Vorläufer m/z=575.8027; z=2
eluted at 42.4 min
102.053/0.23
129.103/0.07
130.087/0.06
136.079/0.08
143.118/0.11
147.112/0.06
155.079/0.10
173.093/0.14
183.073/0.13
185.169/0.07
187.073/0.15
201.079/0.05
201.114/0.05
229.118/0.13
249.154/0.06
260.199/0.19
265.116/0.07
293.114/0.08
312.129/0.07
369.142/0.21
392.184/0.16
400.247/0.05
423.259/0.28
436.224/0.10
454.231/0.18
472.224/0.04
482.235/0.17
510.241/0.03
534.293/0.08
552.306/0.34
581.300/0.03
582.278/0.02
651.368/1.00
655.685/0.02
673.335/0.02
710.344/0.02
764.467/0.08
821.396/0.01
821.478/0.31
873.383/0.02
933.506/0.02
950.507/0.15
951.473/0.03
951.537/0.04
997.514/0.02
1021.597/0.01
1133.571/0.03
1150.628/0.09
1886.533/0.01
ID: EAEGIVEYLK (high, 99%)
PTMs: none
Molecular formula: C52H83N11O18
Explained intensity: 73%
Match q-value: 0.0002
Order not shown by the fragments: E1-A2
Fragment matches: [(102.053, "a1"), (129.103, "y1-H2O"), (130.087, "y1-NH3"), (147.112, "y1"), (173.093, "a2"), (183.073, "b2-H2O"), (187.073, "internal EG"), (229.118, "internal VE"), (260.199, "y2"), (265.116, "internal EY-CO"), (293.114, "internal EY"), (369.142, "b4-H2O"), (392.184, "internal VEY"), (423.259, "y3"), (534.293, "y4-H2O"), (552.306, "y4"), (581.300, "b6-H2O"), (651.368, "y5"), (710.344, "b7-H2O"), (764.467, "y6"), (821.478, "y7"), (873.383, "b8-H2O"), (933.506, "y8-NH3"), (950.507, "y8")]

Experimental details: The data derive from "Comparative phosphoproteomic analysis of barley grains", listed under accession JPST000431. Recorded for this sample: organism: Hordeum vulgare; material: seed embryo; extract: phosphopeptide enrichment (HAMMOC). Proteins were proteolysed with trypsin. What were the spectra measured on? TripleTOF 5600.